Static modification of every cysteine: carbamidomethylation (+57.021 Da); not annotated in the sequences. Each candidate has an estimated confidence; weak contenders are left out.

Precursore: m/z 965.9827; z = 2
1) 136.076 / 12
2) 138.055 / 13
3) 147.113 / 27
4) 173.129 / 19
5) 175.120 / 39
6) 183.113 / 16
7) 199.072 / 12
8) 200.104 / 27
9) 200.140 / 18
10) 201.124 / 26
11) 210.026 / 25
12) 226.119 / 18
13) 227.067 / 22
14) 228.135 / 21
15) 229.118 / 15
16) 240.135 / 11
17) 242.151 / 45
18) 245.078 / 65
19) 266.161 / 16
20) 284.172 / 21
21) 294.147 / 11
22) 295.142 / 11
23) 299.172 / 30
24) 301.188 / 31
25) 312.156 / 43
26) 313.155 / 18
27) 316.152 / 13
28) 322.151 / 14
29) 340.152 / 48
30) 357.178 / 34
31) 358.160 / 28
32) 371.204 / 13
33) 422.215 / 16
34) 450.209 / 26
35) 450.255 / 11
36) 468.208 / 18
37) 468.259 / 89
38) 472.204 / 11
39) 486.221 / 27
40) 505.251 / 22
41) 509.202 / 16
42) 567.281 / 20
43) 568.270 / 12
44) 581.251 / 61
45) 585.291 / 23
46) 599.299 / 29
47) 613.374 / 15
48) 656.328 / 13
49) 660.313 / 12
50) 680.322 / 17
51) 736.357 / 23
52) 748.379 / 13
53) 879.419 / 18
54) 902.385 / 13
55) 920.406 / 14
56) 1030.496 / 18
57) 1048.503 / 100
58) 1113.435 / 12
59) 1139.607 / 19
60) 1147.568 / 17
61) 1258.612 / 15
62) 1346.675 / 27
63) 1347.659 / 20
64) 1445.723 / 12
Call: DELNLADSEVDNQKRGK
Est. probability: 90%
Lower-ranked matches: n/a
Modifications: none; Chemical formula: C78H131N25O32; Precursor mass error: +6.0 ppm; Matched intensity: 26%; Cleavages seen: 6 of 16; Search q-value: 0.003; From protein: Structural maintenance of chromosomes protein 6 (SMC6, H0VRR6); Organism: Cavia porcellus
Peak labels: y1 at 147.113 | b2-H2O at 227.067 | b2 at 245.078 | internal-NLA at 299.172 | internal-SEV at 316.152 | b3-H2O at 340.152 | internal-ELN at 357.178 | b3 at 358.160 | internal-NQK at 371.204 | b4 at 472.204 | b5-H2O at 567.281 | b5-NH3 at 568.270 | b5 at 585.291 | b6 at 656.328 | y11-NH3 at 1258.612 | y12 at 1346.675

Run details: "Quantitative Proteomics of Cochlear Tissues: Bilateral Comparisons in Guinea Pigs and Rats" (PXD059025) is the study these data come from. The study's record names Rattus norvegicus and Cavia porcellus. Sample conditions: run type: fraction series; material: cochlea (whole tissue); health: healthy; extract: SDS-PAGE in-gel trypsin digest; fraction: gel slice 4. Protein digestion was performed with trypsin. The instrument in this experiment was Q Exactive; ions were fragmented by HCD.